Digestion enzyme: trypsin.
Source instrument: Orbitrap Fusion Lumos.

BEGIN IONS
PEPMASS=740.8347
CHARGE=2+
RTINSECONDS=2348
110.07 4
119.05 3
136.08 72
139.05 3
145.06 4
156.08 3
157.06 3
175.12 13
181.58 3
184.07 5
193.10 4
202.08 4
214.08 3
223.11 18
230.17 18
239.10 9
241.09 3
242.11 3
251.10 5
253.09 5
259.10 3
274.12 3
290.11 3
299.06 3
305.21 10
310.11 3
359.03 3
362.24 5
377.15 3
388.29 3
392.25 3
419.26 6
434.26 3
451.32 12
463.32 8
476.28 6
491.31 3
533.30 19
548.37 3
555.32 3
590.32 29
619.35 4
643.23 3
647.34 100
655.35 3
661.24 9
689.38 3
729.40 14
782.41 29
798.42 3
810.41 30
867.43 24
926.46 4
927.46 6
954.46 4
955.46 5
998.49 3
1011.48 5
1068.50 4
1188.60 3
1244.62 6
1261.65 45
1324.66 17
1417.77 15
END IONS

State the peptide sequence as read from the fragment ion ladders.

A neutral mass of 1479.655 Da follows from the precursor at m/z 740.8347 with charge 2+.

b series (read from the N-terminus; start 1.007, a proton):
b1 362.24: +361.23 = G with the terminal +304.21
b2 419.26: +57.02 = G
b3 476.28: +57.02 = G
b4 533.30: +57.02 = G
b5 590.32: +57.02 = G
b6 647.34: +57.02 = G
b7 810.41: +163.07 = Y
b8 867.43: +57.02 = G
b9 954.46: +87.03 = S
b10 1011.48: +57.02 = G
b11 1068.50: +57.02 = G
From the last b ion to the whole peptide (MH+ - H2O): 394.15 = unidentified residues

From these steps alone: [TMTpro]-GGGGGGYGSGG[394.15].

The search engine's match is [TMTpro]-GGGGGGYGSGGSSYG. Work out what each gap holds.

394.15 Da is SSYG, whose residues add up to 394.149.
The peptide's calculated mass is 1479.655 Da.

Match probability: 99%
Marked peaks:
ion	m/z
Imm-Y	136.08
int(GS)	145.06
int(GSG-H2O)	184.07
int(GSG)	202.08
int(SY-CO)	223.11
y2	239.10
int(SY)	251.10
int(GSGG)	259.10
intact tag	305.21
b1	362.24
b2	419.26
b3	476.28
b4	533.30
b5	590.32
a6	619.35
b6	647.34
a7	782.41
b7	810.41
b8	867.43
a9	926.46
b9	954.46
b9 iso1	955.46
b10	1011.48
b11	1068.50